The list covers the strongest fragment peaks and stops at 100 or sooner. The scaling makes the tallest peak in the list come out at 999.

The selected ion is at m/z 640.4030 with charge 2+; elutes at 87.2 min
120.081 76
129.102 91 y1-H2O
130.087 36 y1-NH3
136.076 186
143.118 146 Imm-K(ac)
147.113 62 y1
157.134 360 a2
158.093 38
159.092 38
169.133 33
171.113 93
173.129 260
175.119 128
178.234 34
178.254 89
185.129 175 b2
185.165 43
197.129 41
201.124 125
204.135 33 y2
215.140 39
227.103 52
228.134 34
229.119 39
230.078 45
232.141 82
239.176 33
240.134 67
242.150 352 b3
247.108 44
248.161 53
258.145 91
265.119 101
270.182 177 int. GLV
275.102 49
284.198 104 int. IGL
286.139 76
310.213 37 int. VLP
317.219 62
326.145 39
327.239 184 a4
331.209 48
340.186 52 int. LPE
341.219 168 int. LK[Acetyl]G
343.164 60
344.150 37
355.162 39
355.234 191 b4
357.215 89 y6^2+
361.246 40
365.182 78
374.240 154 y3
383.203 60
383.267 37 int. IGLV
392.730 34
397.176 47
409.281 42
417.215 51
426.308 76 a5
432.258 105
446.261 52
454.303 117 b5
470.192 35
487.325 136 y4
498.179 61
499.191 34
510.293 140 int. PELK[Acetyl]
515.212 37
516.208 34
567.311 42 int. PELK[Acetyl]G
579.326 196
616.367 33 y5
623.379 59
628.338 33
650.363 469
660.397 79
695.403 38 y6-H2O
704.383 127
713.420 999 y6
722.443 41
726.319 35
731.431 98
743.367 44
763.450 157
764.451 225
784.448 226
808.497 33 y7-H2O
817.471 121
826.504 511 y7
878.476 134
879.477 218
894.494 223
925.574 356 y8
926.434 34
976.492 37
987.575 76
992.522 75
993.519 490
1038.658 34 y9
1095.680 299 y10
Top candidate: AIGLVLPELK[Acetyl]GK [fairly confident]
Modified residues: acetylation on K10; Formula: C60H106N14O16; Precursor error: +0.3 ppm; Bond coverage: 10 of 11; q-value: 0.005; Precursor neutral mass: 1278.791 Da; Order not shown by the fragments: A1-I2

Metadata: Derived from Moorella thermoacetica ATCC 39073. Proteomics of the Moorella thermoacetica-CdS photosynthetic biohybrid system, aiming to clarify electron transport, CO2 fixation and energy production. The digest was prepared with trypsin. Data were collected with HCD fragmentation on Orbitrap Fusion Lumos.